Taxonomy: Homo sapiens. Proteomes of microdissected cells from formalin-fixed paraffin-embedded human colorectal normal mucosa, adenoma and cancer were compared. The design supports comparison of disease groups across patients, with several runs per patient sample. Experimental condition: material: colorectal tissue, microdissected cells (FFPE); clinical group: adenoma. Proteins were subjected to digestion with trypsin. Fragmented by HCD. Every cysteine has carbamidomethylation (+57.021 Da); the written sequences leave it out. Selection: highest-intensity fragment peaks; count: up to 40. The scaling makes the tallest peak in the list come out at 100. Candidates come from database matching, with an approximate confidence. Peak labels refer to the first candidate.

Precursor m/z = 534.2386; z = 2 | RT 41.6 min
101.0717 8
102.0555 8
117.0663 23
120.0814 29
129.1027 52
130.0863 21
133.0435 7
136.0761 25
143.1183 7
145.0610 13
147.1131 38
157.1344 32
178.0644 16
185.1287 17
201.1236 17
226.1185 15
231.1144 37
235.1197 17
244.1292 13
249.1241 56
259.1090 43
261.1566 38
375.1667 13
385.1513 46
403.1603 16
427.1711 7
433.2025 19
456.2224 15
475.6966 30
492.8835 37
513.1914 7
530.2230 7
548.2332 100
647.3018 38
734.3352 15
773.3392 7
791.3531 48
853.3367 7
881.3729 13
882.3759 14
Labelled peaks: 147.11 -> y1, 261.16 -> y2, 433.20 -> y4, 548.23 -> y5, 647.30 -> y6, 734.34 -> y7, 791.35 -> y8, 129.10 -> y1-H2O, 130.09 -> y1-NH3, 244.13 -> y2-NH3, 530.22 -> y5-H2O, 773.34 -> y8-H2O, 259.11 -> b2-H2O, 403.16 -> b4-H2O, 102.06 -> a1, 249.12 -> a2, 117.07 -> internal-GS-CO, 145.06 -> internal-GS, 120.08 -> immonium F
Peptide candidates:
* EFGSVN[+0.9840]GDNK - 99%
Modified residues: deamidation on N6
Formula: C44H66N12O19
Matched intensity: 60%
Cleavages seen: 7 of 9
From protein: Kinesin light chain 2 (KLC2, Q9H0B6)
Position in protein: 400-409
Protein's organism: Homo sapiens